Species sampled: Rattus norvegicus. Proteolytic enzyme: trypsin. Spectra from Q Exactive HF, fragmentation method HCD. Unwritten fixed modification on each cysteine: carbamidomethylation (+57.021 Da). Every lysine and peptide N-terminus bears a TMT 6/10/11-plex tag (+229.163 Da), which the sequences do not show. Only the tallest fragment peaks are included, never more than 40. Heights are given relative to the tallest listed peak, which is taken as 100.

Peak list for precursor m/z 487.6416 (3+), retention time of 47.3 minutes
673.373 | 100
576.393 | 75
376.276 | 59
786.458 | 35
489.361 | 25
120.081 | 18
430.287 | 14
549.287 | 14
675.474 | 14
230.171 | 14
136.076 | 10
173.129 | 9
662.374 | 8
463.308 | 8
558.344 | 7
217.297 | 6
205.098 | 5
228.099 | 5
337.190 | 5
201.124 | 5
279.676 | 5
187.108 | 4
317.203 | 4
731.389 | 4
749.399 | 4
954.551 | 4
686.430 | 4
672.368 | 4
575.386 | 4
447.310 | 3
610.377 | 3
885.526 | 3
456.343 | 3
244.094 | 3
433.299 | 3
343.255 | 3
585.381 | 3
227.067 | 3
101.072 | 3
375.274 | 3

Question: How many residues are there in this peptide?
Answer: It contains 9 residues.

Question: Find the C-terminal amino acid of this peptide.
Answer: K, that is, lysine.

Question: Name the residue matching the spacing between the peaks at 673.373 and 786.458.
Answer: The step is 113.085; leucine or isoleucine (L/I) has residue mass 113.084 and matches it.

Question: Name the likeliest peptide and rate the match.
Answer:
- SIQDLVSLK | 99%

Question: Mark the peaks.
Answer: 101.072 imm. Q; 173.129 int SL-CO; 187.108 int VS; 201.124 int SL; 230.171 tag ion; 244.094 int QD; 317.203 b1; 376.276 y1; 430.287 b2; 489.361 y2; 558.344 b3; 576.393 y3; 673.373 b4; 786.458 b5; 885.526 b6; 954.551 b7-H2O